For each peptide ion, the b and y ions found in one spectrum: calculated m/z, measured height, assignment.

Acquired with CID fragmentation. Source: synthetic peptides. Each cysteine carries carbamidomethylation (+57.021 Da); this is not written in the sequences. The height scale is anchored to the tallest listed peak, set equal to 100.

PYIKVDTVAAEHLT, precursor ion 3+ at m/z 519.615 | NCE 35
233.150 <18.1%> (y2)
251.655 <2.4%> (b4(2+))
261.123 <14.5%> (b2)
285.648 <2.4%> (y5(2+))
301.189 <2.4%> (b5(2+))
321.166 <12.0%> (y6(2+))
358.703 <16.9%> (b6(2+))
370.208 <9.6%> (y3)
370.701 <8.4%> (y7(2+))
374.207 <8.4%> (b3)
409.226 <14.5%> (b7(2+))
421.224 <3.6%> (y8(2+))
458.761 <38.6%> (b8(2+))
478.738 <4.8%> (y9(2+))
494.279 <26.5%> (b9(2+))
499.251 <38.6%> (y4)
502.302 <31.3%> (b4)
529.798 <7.2%> (b10(2+))
570.288 <43.4%> (y5)
592.320 <7.2%> (y11(2+))
594.319 <12.0%> (b11(2+))
601.371 <7.2%> (b5)
641.325 <100.0%> (y6)
648.862 <32.5%> (y12(2+))
662.848 <85.5%> (b12(2+))
716.398 <10.8%> (b6)
719.390 <28.9%> (b13(2+))
730.393 <24.1%> (y13(2+))
740.394 <9.6%> (y7)
817.445 <12.0%> (b7)
841.441 <8.4%> (y8)
916.514 <12.0%> (b8)
956.468 <1.2%> (y9)
987.551 <1.2%> (b9)
1055.537 <2.4%> (y10)
1187.631 <2.4%> (b11)

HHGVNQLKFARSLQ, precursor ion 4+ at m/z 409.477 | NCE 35
138.066 <1.0%> (b2(2+))
147.076 <6.0%> (y1)
216.111 <6.0%> (b4(2+))
273.133 <10.0%> (b5(2+))
275.125 <9.0%> (b2)
332.147 <5.0%> (b3)
337.162 <19.0%> (b6(2+))
354.526 <1.0%> (b9(3+))
361.203 <6.0%> (y6(2+))
364.217 <3.0%> (y9(3+))
378.205 <2.0%> (b10(3+))
393.704 <23.0%> (b7(2+))
425.251 <4.0%> (y7(2+))
430.239 <3.0%> (b11(3+))
431.215 <8.0%> (b4)
454.261 <2.0%> (y12(3+))
457.751 <4.0%> (b8(2+))
459.250 <7.0%> (b12(3+))
481.793 <13.0%> (y8(2+))
496.944 <100.0%> (b13(3+))
499.948 <2.0%> (y13(3+))
503.294 <31.0%> (y4)
531.286 <3.0%> (b9(2+))
545.258 <7.0%> (b5)
574.331 <3.0%> (y5)
602.844 <29.0%> (y10(2+))
673.316 <7.0%> (b6)
721.399 <6.0%> (y6)
786.401 <4.0%> (b7)

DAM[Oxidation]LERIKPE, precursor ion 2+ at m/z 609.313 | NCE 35
245.113 <55.0%> (y2)
334.107 <4.0%> (b3)
373.208 <4.0%> (y3)
386.222 <1.0%> (y6(2+))
442.764 <1.0%> (y7(2+))
447.191 <2.0%> (b4)
486.292 <3.0%> (y4)
487.260 <3.0%> (b8(2+))
516.281 <7.0%> (y8(2+))
535.787 <24.0%> (b9(2+))
551.800 <28.0%> (y9(2+))
576.233 <4.0%> (b5)
642.393 <8.0%> (y5)
732.334 <4.0%> (b6)
771.436 <5.0%> (y6)
845.419 <12.0%> (b7)
884.520 <6.0%> (y7)
973.514 <100.0%> (b8)
1070.566 <4.0%> (b9)

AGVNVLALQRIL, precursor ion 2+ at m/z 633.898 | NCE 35
245.186 <3.0%> (y2)
342.177 <2.0%> (b4)
401.287 <12.0%> (y3)
413.779 <2.0%> (y7(2+))
441.246 <7.0%> (b5)
511.809 <100.0%> (b10(2+))
520.335 <2.0%> (y9(2+))
529.346 <13.0%> (y4)
554.330 <51.0%> (b6)
568.351 <68.0%> (b11(2+))
569.869 <6.0%> (y10(2+))
598.380 <2.0%> (y11(2+))
625.367 <11.0%> (b7)
642.430 <10.0%> (y5)
713.467 <15.0%> (y6)
738.451 <7.0%> (b8)
826.551 <18.0%> (y7)
866.509 <8.0%> (b9)
925.619 <2.0%> (y8)
1022.611 <13.0%> (b10)
1039.662 <2.0%> (y9)

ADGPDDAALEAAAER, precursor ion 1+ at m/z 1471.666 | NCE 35
517.273 <3.0%> (y5)
901.474 <25.0%> (y9)
1016.501 <16.0%> (y10)
1131.528 <2.0%> (y11)
1228.580 <1.0%> (y12)
1285.602 <100.0%> (y13)

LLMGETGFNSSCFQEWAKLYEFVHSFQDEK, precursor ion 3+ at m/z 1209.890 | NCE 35
391.182 <3.8%> (y3)
445.704 <1.3%> (y7(2+))
519.241 <19.2%> (y4)
544.280 <3.8%> (b5)
568.772 <2.6%> (y9(2+))
633.293 <3.8%> (y10(2+))
645.328 <3.8%> (b6)
666.309 <6.4%> (y5)
702.349 <6.4%> (b7)
714.825 <5.1%> (y11(2+))
753.341 <24.4%> (y6)
771.367 <7.7%> (y12(2+))
835.415 <20.5%> (y13(2+))
849.417 <9.0%> (b8)
870.933 <7.7%> (y14(2+))
890.400 <32.1%> (y7)
963.460 <12.8%> (b9)
989.469 <16.7%> (y8)
1028.494 <30.8%> (y16(2+))
1043.972 <5.1%> (b18(2+))
1050.492 <11.5%> (b10)
1092.523 <11.5%> (y17(2+))
1100.514 <21.8%> (b19(2+))
1136.537 <32.1%> (y9)
1137.525 <19.2%> (b11)
1166.058 <24.4%> (y18(2+))
1182.045 <42.3%> (b20(2+))
1246.073 <11.5%> (y19(2+))
1246.567 <18.0%> (b21(2+))
1265.580 <16.7%> (y10)
1289.589 <41.0%> (y20(2+))
1297.555 <6.4%> (b12)
1320.101 <12.8%> (b22(2+))
1333.105 <20.5%> (y21(2+))
1369.635 <6.4%> (b23(2+))
1390.126 <34.6%> (y22(2+))
1428.643 <19.2%> (y11)
1438.165 <6.4%> (b24(2+))
1444.624 <3.8%> (b13)
1463.661 <29.5%> (y23(2+))
1481.681 <7.7%> (b25(2+))
1492.171 <87.2%> (y24(2+))
1541.727 <15.4%> (y12)
1542.695 <100.0%> (y25(2+))
1555.215 <16.7%> (b26(2+))
1572.682 <5.1%> (b14)
1607.217 <10.3%> (y26(2+))
1619.244 <7.7%> (b27(2+))
1635.727 <47.5%> (y27(2+))
1669.822 <3.8%> (y13)
1676.758 <37.2%> (b28(2+))
1701.725 <38.5%> (b15)
1740.859 <3.8%> (y14)
1741.279 <5.1%> (b29(2+))
1757.790 <2.6%> (y29(2+))
1926.938 <2.6%> (y15)
1958.841 <2.6%> (b17)

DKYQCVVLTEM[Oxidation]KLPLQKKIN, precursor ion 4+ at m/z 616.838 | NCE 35
187.624 <2.0%> (y3(2+))
210.803 <2.0%> (y5(3+))
244.129 <8.0%> (b2)
246.145 <2.0%> (y2)
268.129 <1.0%> (b4(2+))
315.700 <2.0%> (y5(2+))
318.543 <1.0%> (y8(3+))
348.145 <8.0%> (b5(2+))
361.241 <1.0%> (y9(3+))
372.242 <3.0%> (y6(2+))
374.240 <5.0%> (y3)
397.679 <11.0%> (b6(2+))
407.193 <4.0%> (b3)
410.253 <4.0%> (y10(3+))
420.769 <7.0%> (y7(2+))
447.213 <12.0%> (b7(2+))
453.267 <4.0%> (y11(3+))
477.311 <6.0%> (y8(2+))
486.950 <27.0%> (y12(3+))
502.335 <12.0%> (y4)
503.755 <17.0%> (b8(2+))
504.579 <7.0%> (b12(3+))
524.644 <12.0%> (y13(3+))
535.251 <10.0%> (b4)
541.358 <14.0%> (y9(2+))
542.274 <9.0%> (b13(3+))
554.279 <8.0%> (b9(2+))
557.667 <16.0%> (y14(3+))
574.625 <2.0%> (b14(3+))
590.690 <14.0%> (y15(3+))
630.393 <5.0%> (y5)
644.034 <7.0%> (y16(3+))
655.006 <4.0%> (b16(3+))
679.397 <30.0%> (y11(2+))
686.720 <13.0%> (y17(3+))
692.318 <4.0%> (b11(2+))
695.282 <16.0%> (b5)
697.704 <22.0%> (b17(3+))
729.921 <100.0%> (y12(2+))
740.402 <6.0%> (b18(3+))
741.074 <52.0%> (y18(3+))
743.477 <6.0%> (y6)
756.365 <9.0%> (b12(2+))
778.097 <22.0%> (b19(3+))
783.773 <5.0%> (y19(3+))
786.463 <97.0%> (y13(2+))
794.350 <41.0%> (b6)
812.907 <11.0%> (b13(2+))
835.997 <42.0%> (y14(2+))
840.530 <15.0%> (y7)
861.434 <2.0%> (b14(2+))
885.531 <3.0%> (y15(2+))
893.419 <26.0%> (b7)
917.976 <3.0%> (b15(2+))
953.614 <2.0%> (y8)
965.547 <9.0%> (y16(2+))
982.005 <3.0%> (b16(2+))
1006.503 <8.0%> (b8)
1107.550 <1.0%> (b9)

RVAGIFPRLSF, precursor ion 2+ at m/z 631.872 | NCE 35
253.118 <10.8%> (y2)
322.698 <2.7%> (b6(2+))
327.214 <2.7%> (b3)
384.235 <13.5%> (b4)
449.275 <100.0%> (b8(2+))
497.319 <37.8%> (b5)
505.817 <24.3%> (b9(2+))
549.333 <40.6%> (b10(2+))
619.356 <16.2%> (y5)
644.388 <89.2%> (b6)
741.441 <5.4%> (b7)
766.425 <21.6%> (y6)
879.509 <8.1%> (y7)
936.530 <16.2%> (y8)
1007.567 <51.4%> (y9)
1106.636 <43.2%> (y10)

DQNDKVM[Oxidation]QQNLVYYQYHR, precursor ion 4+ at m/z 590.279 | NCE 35
244.093 <5.0%> (b2)
383.685 <2.0%> (y5(2+))
465.217 <5.0%> (y6(2+))
475.241 <2.0%> (y3)
488.214 <1.0%> (b8(2+))
514.751 <5.0%> (y7(2+))
552.243 <6.0%> (b9(2+))
553.596 <6.0%> (y12(3+))
571.293 <9.0%> (y8(2+))
601.258 <2.0%> (b5)
603.300 <3.0%> (y4)
609.264 <2.0%> (b10(2+))
628.315 <9.0%> (y9(2+))
629.317 <5.0%> (y14(3+))
665.806 <6.0%> (b11(2+))
667.660 <13.0%> (y15(3+))
692.344 <4.0%> (y10(2+))
700.326 <9.0%> (b6)
705.674 <100.0%> (y16(3+))
715.341 <4.0%> (b12(2+))
728.665 <1.0%> (b17(3+))
748.360 <3.0%> (y17(3+))
756.373 <6.0%> (y11(2+))
766.363 <3.0%> (y5)
829.891 <2.0%> (y12(2+))
929.426 <5.0%> (y6)
1028.495 <1.0%> (y7)

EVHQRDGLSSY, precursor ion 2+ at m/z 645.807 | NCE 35
182.081 <1.0%> (y1)
269.113 <9.0%> (y2)
356.145 <10.0%> (y3)
366.177 <12.0%> (b3)
383.186 <2.0%> (b6(2+))
399.193 <3.0%> (y7(2+))
411.696 <2.0%> (b7(2+))
468.238 <9.0%> (b8(2+))
469.229 <4.0%> (y4)
494.236 <28.0%> (b4)
511.754 <25.0%> (b9(2+))
526.251 <6.0%> (y5)
531.752 <100.0%> (y9(2+))
555.270 <54.0%> (b10(2+))
581.286 <22.0%> (y10(2+))
765.364 <10.0%> (b6)
797.379 <21.0%> (y7)
822.385 <3.0%> (b7)
925.437 <29.0%> (y8)
935.469 <19.0%> (b8)
1022.501 <4.0%> (b9)
1062.496 <6.0%> (y9)

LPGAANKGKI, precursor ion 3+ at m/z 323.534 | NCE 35
211.144 <3.0%> (b2)
379.730 <24.0%> (y8(2+))
419.251 <1.0%> (b9(2+))
428.256 <100.0%> (y9(2+))

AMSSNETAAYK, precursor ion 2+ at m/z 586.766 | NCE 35
203.085 <14.3%> (b2)
290.117 <5.7%> (b3)
310.176 <11.4%> (y2)
381.213 <8.6%> (y3)
452.250 <8.6%> (y4)
485.727 <42.8%> (y9(2+))
491.192 <5.7%> (b5)
551.248 <20.0%> (y10(2+))
553.298 <17.1%> (y5)
620.234 <2.9%> (b6)
682.341 <20.0%> (y6)
796.384 <31.4%> (y7)
863.356 <5.7%> (b9)
883.416 <22.9%> (y8)
970.448 <100.0%> (y9)
1026.420 <8.6%> (b10)